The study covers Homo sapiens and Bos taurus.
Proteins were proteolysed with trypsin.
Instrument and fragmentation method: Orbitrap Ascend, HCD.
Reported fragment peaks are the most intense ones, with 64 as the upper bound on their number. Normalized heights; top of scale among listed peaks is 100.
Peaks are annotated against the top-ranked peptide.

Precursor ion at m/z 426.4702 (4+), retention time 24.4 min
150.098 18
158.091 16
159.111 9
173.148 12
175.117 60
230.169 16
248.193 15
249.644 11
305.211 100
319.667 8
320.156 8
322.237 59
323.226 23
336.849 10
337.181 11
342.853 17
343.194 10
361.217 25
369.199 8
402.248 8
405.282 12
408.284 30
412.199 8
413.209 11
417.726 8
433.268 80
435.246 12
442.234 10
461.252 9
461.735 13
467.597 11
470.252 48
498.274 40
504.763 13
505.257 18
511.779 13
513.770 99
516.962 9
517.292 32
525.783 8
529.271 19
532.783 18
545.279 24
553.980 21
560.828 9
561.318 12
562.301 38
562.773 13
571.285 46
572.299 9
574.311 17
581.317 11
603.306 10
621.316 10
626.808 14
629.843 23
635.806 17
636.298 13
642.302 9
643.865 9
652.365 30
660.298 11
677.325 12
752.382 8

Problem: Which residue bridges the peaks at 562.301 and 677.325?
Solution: The observed gap, 115.024, agrees with the residue mass of aspartate (D), 115.027.

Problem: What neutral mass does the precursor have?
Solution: 1701.852 Da, where the mass equals 4 times (m/z − 1.00728).

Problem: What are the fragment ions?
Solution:
y1 +R: 175.12
y3 +SV: 361.22
y4 +H: 498.27
y4^2: 249.64
y8^2: 470.25
y9^2 +S: 513.77
y9^3: 342.85
y10^2 +D: 571.29
y11^2 +E: 635.81
b1 +[+304.2071]-Q: 433.27
b2 +E: 562.30
b3 +D: 677.33
b8^2: 603.31
y1-NH3: 158.09
y6-NH3: 752.38
y8-H2O^2: 461.25
y8-NH3^2: 461.74
y9-H2O^2: 504.76
y9-NH3^2: 505.26
y10-NH3^2: 562.77
y11-H2O^2: 626.81
b2-NH3: 545.28
b3-NH3: 660.30
a1: 405.28
int GLRD: 442.23
whole tag: 305.21

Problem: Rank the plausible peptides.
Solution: [+304.2071]-QEDSGLRDHSVR
Assignment confidence: very high

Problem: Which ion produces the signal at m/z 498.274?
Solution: Ion: y4. m/z: 498.274. Corresponds to the last 4 residues (HSVR), charge 1+.

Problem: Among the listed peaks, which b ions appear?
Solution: b1, b2, b3 and b8.